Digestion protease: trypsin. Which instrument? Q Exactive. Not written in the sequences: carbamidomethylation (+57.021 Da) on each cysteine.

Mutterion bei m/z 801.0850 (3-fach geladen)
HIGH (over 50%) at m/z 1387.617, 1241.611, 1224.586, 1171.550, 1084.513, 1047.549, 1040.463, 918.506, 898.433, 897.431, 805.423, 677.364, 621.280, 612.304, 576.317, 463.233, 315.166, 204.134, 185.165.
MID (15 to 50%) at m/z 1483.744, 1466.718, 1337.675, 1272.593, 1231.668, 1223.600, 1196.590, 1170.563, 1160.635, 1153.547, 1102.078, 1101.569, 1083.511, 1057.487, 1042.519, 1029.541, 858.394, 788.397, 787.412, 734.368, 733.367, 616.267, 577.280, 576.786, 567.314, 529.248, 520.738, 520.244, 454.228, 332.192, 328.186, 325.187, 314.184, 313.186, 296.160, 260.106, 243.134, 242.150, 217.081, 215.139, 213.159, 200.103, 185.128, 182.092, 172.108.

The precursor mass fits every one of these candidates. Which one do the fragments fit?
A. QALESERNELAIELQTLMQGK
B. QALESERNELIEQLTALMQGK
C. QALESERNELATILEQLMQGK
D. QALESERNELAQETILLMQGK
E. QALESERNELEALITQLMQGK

Option: A; peptide: QALESERNELAIELQTLMQGK.

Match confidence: confident
Ions assigned: y4 463.233 | b11-17 1224.586 | y6 677.364 | y9 1047.549 | b9-17 1040.463 | y8 918.506 | y2 204.134 | y7 805.423 | b11 1241.611 | y5 576.317 | y3-17 315.166 | b11-18^2+ 612.304 | y3 332.192 | LE internal 243.134 | b10-17 1153.547 | y7-17 788.397 | a2 172.108 | b2 200.103 | TL internal 215.139 | y10 1160.635 | b9-18^2+ 520.244 | b2-18 182.092 | b13-18^2+ 733.367 | y3-18 314.184 | b3-17 296.160 | b9-17^2+ 520.738 | b10 1170.563 | b12-17 1337.675 | y11 1231.668 | y19^2+ isotope 1102.078 | b13-17 1466.718 | LQ internal 242.150 | b10-18^2+ 576.786 | b9^2+ 529.248 | b3 313.186 | b9 1057.487 | AL internal 185.128 | b11-18 1223.600 | y9-18 1029.541 | b10-17^2+ 577.280 | ES internal 217.081 | b13 1483.744 | y7-18 787.412 | y19^2+ 1101.569 | MQ internal 260.106